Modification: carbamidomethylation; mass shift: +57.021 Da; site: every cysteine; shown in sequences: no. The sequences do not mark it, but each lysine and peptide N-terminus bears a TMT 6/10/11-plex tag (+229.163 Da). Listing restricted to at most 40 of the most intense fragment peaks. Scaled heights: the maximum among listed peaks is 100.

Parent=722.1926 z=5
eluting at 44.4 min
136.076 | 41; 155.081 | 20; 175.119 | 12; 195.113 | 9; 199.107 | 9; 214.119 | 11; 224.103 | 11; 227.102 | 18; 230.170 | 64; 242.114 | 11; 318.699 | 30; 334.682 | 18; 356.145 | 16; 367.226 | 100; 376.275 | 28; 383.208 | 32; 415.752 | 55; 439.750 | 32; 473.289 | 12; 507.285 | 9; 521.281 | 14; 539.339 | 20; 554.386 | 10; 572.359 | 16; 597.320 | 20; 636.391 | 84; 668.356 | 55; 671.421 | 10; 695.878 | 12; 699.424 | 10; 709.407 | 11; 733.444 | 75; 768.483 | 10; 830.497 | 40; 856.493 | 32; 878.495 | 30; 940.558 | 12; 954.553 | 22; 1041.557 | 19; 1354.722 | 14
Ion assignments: 376.275 y1 +K, 539.339 y2 +Y, 636.391 y3 +P, 318.699 y3++, 733.444 y4 +P, 830.497 y5 +P, 415.752 y5++, 367.226 b1 +H, 597.320 b3 +TE, 668.356 b4 +A, 334.682 b4++, 383.208 b5++ +P, 878.495 b6 +L, 439.750 b6++, 1041.557 b7 +Y, 521.281 b7++, 1354.722 b10 +VVD, 856.493 b11++ +K, 954.553 b13++ +PV, 155.081 internal GP, 195.113 internal PP, 199.107 internal PE-CO, 224.103 internal PGS-H2O, 227.102 internal PE, 242.114 internal PGS, 356.145 internal PEE, 473.289 internal DK, 554.386 internal KPV, 572.359 internal VDK, 136.076 imm. Y, 230.170 tag ion
Likeliest peptide: HTEAPLYVVDKPVPEESEGPGSPPPYK
Assignment confidence: 0.99
Molecular formula: C157[13C]12H259N34[15N]3O49
Theoretical neutral mass: 3605.9226 Da
Precursor error: +1.1 ppm
Explained intensity: 91%
Bond coverage: 14 of 26
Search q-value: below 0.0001
Protein match: Inactive tyrosine-protein kinase 7 (PTK7, Q13308)
Location: 674-700
Species: Homo sapiens
Measured neutral mass: 3605.927 Da

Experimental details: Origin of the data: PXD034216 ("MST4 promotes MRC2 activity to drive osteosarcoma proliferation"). The sample was obtained from Homo sapiens. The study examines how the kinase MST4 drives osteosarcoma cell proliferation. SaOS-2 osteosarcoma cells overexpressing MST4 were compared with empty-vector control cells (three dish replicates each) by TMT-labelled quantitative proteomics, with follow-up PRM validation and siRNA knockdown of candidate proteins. Cell pellets lysed in SDT buffer, FASP trypsin digestion, TMT 6-plex labelling, high-pH reverse-phase fractionation, nanoLC C18 separation, Orbitrap data-dependent top10 HCD acquisition in positive mode. Conditions of this sample: strain: SaOS-2; material: osteosarcoma cells; tmt mix: MST4 overexpression and empty vector control, three replicates each. The sample was digested using trypsin. Data were collected with HCD fragmentation on Orbitrap Fusion.